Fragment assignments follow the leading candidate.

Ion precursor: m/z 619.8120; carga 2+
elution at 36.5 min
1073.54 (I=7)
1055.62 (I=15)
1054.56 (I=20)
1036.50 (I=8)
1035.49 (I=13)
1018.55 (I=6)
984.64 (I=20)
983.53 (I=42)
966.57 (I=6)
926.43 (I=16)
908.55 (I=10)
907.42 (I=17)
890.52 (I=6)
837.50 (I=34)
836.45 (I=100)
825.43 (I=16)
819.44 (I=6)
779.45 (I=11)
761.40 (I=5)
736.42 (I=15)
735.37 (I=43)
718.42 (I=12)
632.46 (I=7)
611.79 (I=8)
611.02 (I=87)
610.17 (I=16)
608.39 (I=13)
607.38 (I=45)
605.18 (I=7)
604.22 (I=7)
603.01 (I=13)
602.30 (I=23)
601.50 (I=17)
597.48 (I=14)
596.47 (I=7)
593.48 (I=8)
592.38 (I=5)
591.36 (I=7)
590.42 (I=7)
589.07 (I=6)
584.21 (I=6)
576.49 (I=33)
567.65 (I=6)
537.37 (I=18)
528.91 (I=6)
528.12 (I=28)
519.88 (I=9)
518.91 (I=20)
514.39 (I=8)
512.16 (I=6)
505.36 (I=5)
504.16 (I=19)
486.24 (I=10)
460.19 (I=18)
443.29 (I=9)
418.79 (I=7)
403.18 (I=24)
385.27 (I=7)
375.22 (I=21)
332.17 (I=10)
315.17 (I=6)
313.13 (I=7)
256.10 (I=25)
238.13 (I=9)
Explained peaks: 238.13 is b3-H2O, 256.10 is b3, 315.17 is y3-NH3, 332.17 is y3, 375.22 is a4, 385.27 is b4-H2O, 403.18 is b4, 418.79 is y7²⁺, 443.29 is y4-NH3, 460.19 is y4, 486.24 is b5-H2O, 504.16 is b5, 505.36 is b5 M+1, 576.49 is y10²⁺, 607.38 is y5, 608.39 is y5 M+1, 611.02 is precursor-H2O²⁺, 735.37 is y6, 736.42 is y6 M+1, 761.40 is b7-H2O, 779.45 is b7, 819.44 is y7-NH3, 836.45 is y7, 837.50 is y7 M+1, 890.52 is b8-NH3, 907.42 is b8, 908.55 is b8 M+1, 983.53 is y8, 984.64 is y8 M+1, 1018.55 is b9-NH3, 1035.49 is b9, 1054.56 is y9, 1055.62 is y9 M+1
Match: SPAFTQFQQGK, 99%
PTMs: none; Molecular formula: C56H83N15O17; Calculated monoisotopic mass: 1237.6091 Da; Backbone bonds with an ion: 9 of 10; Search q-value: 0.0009; Stretches of unproven order: G10-K11

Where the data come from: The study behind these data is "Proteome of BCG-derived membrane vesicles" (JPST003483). The biological material was derived from Mycobacterium tuberculosis variant bovis BCG. Sample details: strain: BCG; material: membrane vesicles; extract: SDS-PAGE in-gel tryptic digest. Digestion of the proteins employed trypsin. Analysis was carried out on LTQ Orbitrap Velos Pro. Low-resolution MS/MS; allow 0.5 m/z on fragment masses.